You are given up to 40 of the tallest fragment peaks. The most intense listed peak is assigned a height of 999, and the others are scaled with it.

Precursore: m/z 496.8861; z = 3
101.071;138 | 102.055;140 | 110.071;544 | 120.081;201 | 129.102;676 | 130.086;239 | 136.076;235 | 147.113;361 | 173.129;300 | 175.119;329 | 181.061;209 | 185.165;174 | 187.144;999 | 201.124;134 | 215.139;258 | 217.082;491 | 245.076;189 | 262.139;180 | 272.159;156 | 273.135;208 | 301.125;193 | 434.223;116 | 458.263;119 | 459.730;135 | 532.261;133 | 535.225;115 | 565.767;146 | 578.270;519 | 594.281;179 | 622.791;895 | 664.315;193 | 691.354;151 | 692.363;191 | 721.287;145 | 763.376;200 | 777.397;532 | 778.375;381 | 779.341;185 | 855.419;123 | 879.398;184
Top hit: DEGGPDRTEGNWR, secure
PTMs: none; Molecular formula: C60H89N21O24; Monoisotopic mass: 1487.6389 Da; Backbone bonds with an ion: 6 of 12; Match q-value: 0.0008; Order taken from the database: D1-E2, P5-D6, R7-E9, G10-W12
Peak identities: y1+ (175.119) | y4+ (532.261) | y7++ (459.730) | y9++ (565.767) | y10++ (594.281) | y11++ (622.791) | b2+ (245.076) | a2+ (217.082) | imm. E (102.055)

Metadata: The sample under study is from Dreissena rostriformis bugensis. Recorded for this sample: material: digestive gland. The peptides result from digestion with trypsin. Acquisition instrument: Q Exactive HF-X.